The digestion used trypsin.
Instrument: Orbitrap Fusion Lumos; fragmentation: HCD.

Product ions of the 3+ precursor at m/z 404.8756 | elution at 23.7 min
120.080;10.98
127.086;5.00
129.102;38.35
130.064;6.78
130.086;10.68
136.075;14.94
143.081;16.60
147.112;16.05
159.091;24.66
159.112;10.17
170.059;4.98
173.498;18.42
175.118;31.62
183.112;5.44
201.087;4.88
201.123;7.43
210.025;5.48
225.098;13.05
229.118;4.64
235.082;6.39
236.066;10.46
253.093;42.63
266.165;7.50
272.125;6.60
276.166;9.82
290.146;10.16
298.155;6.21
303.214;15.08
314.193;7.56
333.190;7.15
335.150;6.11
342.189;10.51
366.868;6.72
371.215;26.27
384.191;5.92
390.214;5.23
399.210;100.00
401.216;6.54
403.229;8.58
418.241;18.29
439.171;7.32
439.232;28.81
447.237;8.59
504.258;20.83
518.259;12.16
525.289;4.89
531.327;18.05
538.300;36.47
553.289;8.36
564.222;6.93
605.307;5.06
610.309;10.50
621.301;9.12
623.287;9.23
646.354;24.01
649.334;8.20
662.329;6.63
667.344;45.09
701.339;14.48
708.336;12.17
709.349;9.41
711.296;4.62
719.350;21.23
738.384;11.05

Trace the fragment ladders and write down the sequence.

Precursor record: m/z 404.8756 | charge 3+ | neutral mass 1211.605 Da.

y ions in order from the C-terminus, measured from water plus a proton (19.018):
y1 147.112: +128.094 = K
y2 303.214: +156.102 = R
y3 418.241: +115.027 = D
y4 531.327: +113.086 = L/I
y5 646.354: +115.027 = D
What remains between the final y ion and the whole peptide (MH+)? 566.26 = an open gap

b ladder, read from the N-terminal end, beginning with a proton (1.007):
b2 253.093: +252.086 = maybe D + H; order not shown
b3 439.171: +186.078 = W

The complement of y 646.354 lies 128.09 from b 439.171: K

That gives <gap 252.086>WKDLDRK; these steps do not settle the rest. I and L are not distinguished.

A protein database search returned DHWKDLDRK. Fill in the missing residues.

- DH: calculated 252.086, observed 252.086
Total: 1211.605 Da calculated, 1211.605 Da from the precursor.

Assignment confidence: 99%
Fragment assignments: 129.102 = y1-H2O, 130.086 = y1-NH3, 147.112 = y1, 159.091 = imm W, 225.098 = a2, 235.082 = b2-H2O, 253.093 = b2, 266.165 = y4++, 303.214 = y2, 401.216 = y3-NH3, 418.241 = y3, 439.171 = b3, 531.327 = y4, 646.354 = y5